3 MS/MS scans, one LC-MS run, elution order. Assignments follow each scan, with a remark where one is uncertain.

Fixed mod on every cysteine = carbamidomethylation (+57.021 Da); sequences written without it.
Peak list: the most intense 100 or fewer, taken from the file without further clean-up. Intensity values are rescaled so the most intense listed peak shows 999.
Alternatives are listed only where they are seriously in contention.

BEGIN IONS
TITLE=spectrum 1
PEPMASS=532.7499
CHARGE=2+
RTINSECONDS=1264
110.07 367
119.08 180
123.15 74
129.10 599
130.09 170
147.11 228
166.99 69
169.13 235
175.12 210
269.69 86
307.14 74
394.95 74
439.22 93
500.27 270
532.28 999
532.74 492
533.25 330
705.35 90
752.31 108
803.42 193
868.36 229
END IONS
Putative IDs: none found
Neutral mass: 1063.485 Da

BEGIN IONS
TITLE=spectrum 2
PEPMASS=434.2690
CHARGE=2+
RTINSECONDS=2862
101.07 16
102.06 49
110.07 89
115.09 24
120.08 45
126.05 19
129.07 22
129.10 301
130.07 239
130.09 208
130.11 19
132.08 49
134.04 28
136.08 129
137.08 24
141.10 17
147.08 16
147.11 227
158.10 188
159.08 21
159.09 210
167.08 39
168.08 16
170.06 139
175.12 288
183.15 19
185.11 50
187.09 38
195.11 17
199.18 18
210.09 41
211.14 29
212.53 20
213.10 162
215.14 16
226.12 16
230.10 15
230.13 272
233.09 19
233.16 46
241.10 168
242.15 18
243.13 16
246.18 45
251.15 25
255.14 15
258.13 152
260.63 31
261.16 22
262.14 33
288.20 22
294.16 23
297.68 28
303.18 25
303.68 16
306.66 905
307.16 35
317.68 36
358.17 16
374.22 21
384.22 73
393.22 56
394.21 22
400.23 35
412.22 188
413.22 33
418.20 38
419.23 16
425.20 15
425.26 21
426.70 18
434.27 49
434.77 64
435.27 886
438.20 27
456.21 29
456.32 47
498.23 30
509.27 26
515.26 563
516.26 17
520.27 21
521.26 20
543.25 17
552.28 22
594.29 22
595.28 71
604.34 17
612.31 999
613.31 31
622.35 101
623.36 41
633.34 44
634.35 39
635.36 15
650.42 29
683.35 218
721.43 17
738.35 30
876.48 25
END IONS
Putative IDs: no confident match
Neutral mass: 866.523 Da

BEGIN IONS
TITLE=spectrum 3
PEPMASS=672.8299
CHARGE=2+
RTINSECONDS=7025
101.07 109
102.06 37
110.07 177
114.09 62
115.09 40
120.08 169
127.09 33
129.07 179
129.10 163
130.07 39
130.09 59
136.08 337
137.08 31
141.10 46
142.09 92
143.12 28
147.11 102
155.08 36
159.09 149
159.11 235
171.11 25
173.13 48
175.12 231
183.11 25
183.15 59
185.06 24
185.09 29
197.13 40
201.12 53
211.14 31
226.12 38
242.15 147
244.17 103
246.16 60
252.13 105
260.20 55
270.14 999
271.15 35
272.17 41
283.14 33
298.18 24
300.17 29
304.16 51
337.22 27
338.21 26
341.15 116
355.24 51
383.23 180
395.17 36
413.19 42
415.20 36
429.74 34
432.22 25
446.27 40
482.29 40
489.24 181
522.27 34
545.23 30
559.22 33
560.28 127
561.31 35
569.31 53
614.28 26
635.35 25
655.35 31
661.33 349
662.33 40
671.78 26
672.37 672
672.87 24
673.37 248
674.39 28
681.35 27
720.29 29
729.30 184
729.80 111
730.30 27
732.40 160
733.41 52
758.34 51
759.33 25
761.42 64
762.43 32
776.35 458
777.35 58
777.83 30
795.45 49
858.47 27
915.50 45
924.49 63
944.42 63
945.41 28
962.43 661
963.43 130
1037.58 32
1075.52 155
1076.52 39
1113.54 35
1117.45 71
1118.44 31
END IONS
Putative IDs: not identified
Neutral mass: 1343.645 Da

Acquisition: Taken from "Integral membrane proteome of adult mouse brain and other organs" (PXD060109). The sample was sourced from Mus musculus. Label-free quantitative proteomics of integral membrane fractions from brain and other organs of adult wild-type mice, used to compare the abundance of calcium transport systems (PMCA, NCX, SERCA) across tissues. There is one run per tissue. The sample: genotype: wild type; material: kidney; extract: integral membrane fraction (carbonate-extracted); time: adult. The proteins underwent trypsin digestion.